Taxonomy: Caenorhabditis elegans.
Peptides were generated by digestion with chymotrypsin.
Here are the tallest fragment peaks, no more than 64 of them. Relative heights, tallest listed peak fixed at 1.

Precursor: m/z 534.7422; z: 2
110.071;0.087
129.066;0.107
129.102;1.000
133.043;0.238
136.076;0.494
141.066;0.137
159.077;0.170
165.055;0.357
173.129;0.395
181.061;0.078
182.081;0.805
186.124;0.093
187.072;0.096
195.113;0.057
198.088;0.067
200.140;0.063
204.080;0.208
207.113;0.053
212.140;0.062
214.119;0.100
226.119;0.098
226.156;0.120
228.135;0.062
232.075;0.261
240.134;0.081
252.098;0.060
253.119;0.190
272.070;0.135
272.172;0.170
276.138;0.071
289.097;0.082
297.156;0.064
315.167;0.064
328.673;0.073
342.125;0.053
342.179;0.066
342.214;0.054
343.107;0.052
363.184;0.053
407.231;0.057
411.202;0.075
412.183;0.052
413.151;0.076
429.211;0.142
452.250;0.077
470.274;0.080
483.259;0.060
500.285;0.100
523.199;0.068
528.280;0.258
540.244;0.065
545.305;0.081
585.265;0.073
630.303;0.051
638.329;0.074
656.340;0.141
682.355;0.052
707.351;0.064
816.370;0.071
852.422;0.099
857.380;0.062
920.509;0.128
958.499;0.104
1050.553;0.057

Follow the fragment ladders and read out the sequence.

The precursor's neutral mass is 1067.470 Da, given m/z 534.7422 and charge 2+.

Starting from water plus a proton (19.018), the y series reads from the C-terminus:
y1 182.081: +163.063 = Y
y2 253.119: +71.038 = A
y3 413.151: +160.032 = C(+57.02)
Going from the last y ion to the whole peptide (MH+): 655.33 = residues left unassigned

b ions, from the N-terminus, starting at a proton (1.007):
b? 187.072: +186.065 = a gap consistent with W, or A + D, or E + G
b? 315.167: +128.095 = K
b? 429.211: +114.044 = N
b? 528.280: +99.069 = V
b? 656.340: +128.060 = Q
b? 816.370: +160.030 = C(+57.02)
The whole peptide (MH+ - H2O) lies 234.10 above the last b ion, matching a gap consistent with A + Y, or F + S, or H + P

These singly charged ions give only part of the sequence: {186.065}KNVQC[Carbamidomethyl]AY.

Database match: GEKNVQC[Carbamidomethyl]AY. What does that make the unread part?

186.065: GE, 186.064 by calculation
The peptide's calculated mass is 1067.471 Da.

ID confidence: secure, 99%
Ion assignments: y1 = 182.081; y2 = 253.119; y3 = 413.151; b2 = 187.072; b3 = 315.167; b4 = 429.211; b5 = 528.280; b6 = 656.340; b6++ = 328.673; b7 = 816.370; y4-H2O = 523.199; b3-H2O = 297.156; b4-H2O = 411.202; b4-NH3 = 412.183; b6-H2O = 638.329; a2 = 159.077; a5 = 500.285; internal NVQ = 342.179; internal KNV = 342.214; internal KNVQ = 470.274; immonium C(cam) = 133.043; immonium Y = 136.076